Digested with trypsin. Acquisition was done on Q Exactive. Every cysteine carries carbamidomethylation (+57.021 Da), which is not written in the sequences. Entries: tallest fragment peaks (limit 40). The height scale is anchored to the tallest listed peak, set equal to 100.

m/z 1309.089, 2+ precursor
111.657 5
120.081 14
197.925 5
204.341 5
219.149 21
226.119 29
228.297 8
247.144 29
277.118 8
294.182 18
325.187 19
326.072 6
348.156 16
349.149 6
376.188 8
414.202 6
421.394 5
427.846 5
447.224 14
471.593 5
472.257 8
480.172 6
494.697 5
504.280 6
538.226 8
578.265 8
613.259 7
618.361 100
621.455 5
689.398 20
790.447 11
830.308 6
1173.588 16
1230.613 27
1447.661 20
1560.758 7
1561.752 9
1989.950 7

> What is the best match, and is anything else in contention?
VFEAMNSYDLGCGPGGGDTAPQVFK - 99%

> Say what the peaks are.
120.081	Imm-F
219.149	a2
226.119	int. PQ
247.144	b2
277.118	int. FE
294.182	y2
325.187	int. PQV
348.156	int. FEA
376.188	b3
447.224	b4
472.257	int. PQVF
480.172	int. NSYD
504.280	y4-NH3
578.265	b5
618.361	y5
689.398	y6
790.447	y7
1173.588	y12
1230.613	y13
1447.661	y15
1560.758	y16
1561.752	y16 isotope

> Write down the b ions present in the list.
b2, b3, b4 and b5.

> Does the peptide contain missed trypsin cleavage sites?
No.

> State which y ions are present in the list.
y2, y5, y6, y7, y12, y13, y15 and y16.

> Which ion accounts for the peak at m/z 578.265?
m/z 578.265 is assigned as b5, that is, the first 5 residues (VFEAM), charge 1+.